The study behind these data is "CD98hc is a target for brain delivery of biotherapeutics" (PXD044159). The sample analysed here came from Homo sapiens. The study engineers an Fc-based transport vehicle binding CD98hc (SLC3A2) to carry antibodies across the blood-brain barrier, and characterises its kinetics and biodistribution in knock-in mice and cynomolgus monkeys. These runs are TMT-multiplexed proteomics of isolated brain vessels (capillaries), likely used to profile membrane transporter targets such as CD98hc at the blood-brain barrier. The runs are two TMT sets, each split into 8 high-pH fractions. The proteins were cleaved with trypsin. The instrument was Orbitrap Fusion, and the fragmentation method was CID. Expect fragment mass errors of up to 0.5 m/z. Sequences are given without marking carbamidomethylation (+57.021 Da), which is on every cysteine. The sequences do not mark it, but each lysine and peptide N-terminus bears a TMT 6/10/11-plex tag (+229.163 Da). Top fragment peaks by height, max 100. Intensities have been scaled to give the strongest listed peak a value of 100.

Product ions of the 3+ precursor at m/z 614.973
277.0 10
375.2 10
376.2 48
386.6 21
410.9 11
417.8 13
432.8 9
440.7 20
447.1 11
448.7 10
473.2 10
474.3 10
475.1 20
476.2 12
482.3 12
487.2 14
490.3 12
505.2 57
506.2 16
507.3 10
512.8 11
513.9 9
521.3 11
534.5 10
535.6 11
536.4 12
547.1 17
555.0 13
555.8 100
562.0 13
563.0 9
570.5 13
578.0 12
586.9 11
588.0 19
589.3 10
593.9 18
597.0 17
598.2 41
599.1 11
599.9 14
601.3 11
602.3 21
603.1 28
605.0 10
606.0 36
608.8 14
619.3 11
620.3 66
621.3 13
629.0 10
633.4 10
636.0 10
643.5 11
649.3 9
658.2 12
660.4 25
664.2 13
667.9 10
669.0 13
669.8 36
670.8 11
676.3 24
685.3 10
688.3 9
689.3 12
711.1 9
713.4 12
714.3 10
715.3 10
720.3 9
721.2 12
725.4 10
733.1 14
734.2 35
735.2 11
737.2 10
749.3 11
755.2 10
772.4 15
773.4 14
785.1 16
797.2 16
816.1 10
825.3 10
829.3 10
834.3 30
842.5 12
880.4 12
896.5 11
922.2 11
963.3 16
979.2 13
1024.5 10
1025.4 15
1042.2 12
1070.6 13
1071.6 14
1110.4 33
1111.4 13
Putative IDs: {"MDGMGIEM(+15.99)IDEK": "99%"}
Modifications: oxidation on M8; Chemical formula: C71[13C]8H133N15[15N]2O26S3; Share of listed intensity explained: 32%; Source protein: Laminin subunit alpha-2 (LAMA2, P24043); Position in protein: 2985-2996; Taxon: Homo sapiens
Interpreted peaks:
555.8 → b8++
620.3 → y3
505.2 → y2 or a3
376.2 → y1
669.8 → b10++
734.2 → b11++
1110.4 → b8
834.3 → b6
602.3 → y3-H2O
1111.4 → b8 iso1
562.0 → y7++
664.2 → b4
417.8 → b6++
621.3 → y3 iso1
482.3 → b7++
721.2 → b5
880.4 → y5